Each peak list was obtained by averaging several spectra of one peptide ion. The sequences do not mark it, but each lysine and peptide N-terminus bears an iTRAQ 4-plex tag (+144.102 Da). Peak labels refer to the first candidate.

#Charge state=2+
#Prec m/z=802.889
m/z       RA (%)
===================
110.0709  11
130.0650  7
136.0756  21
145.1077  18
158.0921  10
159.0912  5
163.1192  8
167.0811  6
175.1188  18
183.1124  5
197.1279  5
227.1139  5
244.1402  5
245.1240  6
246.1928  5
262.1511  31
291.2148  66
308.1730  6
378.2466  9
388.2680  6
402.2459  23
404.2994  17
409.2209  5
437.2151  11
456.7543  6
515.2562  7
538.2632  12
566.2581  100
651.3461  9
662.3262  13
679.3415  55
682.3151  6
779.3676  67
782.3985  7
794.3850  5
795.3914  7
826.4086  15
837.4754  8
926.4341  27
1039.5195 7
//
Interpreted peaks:
  136.0756 immonium Y
  145.1077 intact tag
  158.0921 y1-NH3
  175.1188 y1
  244.1402 y2-H2O
  245.1240 y2-NH3
  262.1511 y2
  308.1730 b1
  409.2209 a2
  437.2151 b2
  538.2632 a3
  566.2581 b3
  651.3461 a4
  679.3415 b4
  682.3151 y6
  779.3676 y7
  826.4086 b5
  926.4341 y8
  1039.5195 y9
Peptide call: YEELFPAFSDSR
Certainty: near certain, 99%
Mods: only the fixed ones
Elemental formula: C71[13C]3H105N16[15N]O23
Share of listed intensity explained: 65%
Cleavages seen: 8 of 11
Order not fixed by the main ion series: A7-D10

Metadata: The analysed material came from Plasmodium falciparum. Dissociation method: HCD.